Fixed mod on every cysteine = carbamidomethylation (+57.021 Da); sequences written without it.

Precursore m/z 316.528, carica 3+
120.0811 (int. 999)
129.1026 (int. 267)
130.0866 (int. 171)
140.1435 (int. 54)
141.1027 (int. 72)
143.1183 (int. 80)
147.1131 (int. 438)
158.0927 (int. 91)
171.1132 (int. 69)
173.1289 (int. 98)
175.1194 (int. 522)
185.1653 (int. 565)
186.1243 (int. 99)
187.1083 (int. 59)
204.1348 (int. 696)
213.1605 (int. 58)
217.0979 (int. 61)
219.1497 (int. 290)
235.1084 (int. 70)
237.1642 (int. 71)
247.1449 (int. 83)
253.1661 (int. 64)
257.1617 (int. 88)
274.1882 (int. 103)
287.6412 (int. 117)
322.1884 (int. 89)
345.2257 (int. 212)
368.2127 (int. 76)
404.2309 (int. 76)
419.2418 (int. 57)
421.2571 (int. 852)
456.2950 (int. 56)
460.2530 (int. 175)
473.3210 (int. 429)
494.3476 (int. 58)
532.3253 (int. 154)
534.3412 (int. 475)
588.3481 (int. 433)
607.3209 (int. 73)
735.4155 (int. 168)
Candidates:
1) LVFDGLRK - probable
Modifications: none | Chemical formula: C44H74N12O11 | Explained intensity: 43% | Source protein: Desmoplakin (DSP, P15924) | Protein positions: 1966-1973 | Observed mass: 946.562 Da
Assignments: 147.1131 is y1+ | 473.3210 is y4+ | 237.1642 is y4++ | 588.3481 is y5+ | 735.4155 is y6+ | 368.2127 is y6++ | 213.1605 is b2+ | 129.1026 is y1-H2O+ | 130.0866 is y1-NH3+ | 456.2950 is y4-NH3+ | 185.1653 is a2+ | 120.0811 is F immonium

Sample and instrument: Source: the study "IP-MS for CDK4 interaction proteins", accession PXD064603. Sample organism: Homo sapiens. Experimental condition: strain: HEK-293T; material: cells; genotype: Flag empty vector; treatment: anti-Flag immunoprecipitation; time: 48 h after transfection; extract: Flag M2-agarose pull-down, SDS-PAGE. The digestion used trypsin. Mass spectrometer Orbitrap Fusion Lumos, fragmentation HCD.